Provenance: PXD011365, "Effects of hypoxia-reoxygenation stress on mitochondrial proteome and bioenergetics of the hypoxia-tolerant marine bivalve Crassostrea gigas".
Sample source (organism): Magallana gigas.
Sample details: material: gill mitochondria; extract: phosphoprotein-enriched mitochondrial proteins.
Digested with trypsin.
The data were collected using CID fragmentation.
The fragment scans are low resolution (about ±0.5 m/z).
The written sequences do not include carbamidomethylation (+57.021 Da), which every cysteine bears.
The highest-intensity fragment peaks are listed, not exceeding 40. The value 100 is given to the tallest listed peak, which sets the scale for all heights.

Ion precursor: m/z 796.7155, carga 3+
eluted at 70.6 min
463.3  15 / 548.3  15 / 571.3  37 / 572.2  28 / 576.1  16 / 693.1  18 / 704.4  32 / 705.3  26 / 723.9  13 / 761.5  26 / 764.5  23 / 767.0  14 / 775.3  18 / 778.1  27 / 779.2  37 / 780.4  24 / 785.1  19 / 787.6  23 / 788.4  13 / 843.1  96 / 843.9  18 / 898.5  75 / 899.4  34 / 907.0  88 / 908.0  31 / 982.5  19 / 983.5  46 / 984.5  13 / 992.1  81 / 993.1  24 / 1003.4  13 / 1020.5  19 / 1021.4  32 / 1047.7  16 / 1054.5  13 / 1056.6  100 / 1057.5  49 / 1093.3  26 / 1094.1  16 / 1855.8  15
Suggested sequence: IYEGIQSPDSGIHGDKSATDINA (prob. 0.90)
Mods: none
Intensity explained: 42%
Neutral mass: 2387.125 Da
Assigned peaks:
mz,ion
843.1,y17^2
907.0,y18^2
992.1,y20^2
1056.6,y21^2
463.3,b4
576.1,b5
704.4,b6
1003.4,b9
1855.8,b18
1093.3,b21^2
767.0,b22^3
1047.7,y21-18^2
548.3,a5